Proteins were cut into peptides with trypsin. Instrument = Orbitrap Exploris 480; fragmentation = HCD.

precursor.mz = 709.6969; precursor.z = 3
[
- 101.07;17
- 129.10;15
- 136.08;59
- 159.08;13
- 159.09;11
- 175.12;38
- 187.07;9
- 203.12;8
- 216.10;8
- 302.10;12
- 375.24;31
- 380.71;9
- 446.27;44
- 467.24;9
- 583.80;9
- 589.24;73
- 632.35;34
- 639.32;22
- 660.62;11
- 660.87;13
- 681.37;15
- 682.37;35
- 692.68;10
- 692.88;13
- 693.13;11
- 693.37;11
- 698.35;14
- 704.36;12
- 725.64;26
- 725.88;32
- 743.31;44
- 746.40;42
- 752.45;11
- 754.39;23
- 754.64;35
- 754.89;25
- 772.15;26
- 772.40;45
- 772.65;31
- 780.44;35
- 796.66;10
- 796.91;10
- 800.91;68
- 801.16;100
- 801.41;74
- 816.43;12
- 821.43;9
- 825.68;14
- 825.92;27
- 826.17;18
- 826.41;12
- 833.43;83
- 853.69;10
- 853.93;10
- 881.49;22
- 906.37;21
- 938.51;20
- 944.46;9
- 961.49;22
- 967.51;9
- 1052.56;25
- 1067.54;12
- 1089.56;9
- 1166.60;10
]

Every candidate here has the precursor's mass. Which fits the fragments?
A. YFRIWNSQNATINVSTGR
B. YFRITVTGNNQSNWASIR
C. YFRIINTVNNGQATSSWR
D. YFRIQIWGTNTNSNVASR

Candidate B: YFRITVTGNNQSNWASIR.

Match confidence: 99%
Ion assignments: 833.43 y7; 136.08 imm. Y; 446.27 y4; 746.40 y6; 175.12 y1; 780.44 b6; 632.35 y5; 375.24 y3; 1052.56 b9; 639.32 b11-NH3²⁺; 961.49 y8; 881.49 b7; 938.51 b8; 101.07 imm. Q; 681.37 b5; 159.09 imm. W; 752.45 a6; 1166.60 b10; 944.46 y8-NH3; 583.80 b10²⁺; 467.24 b3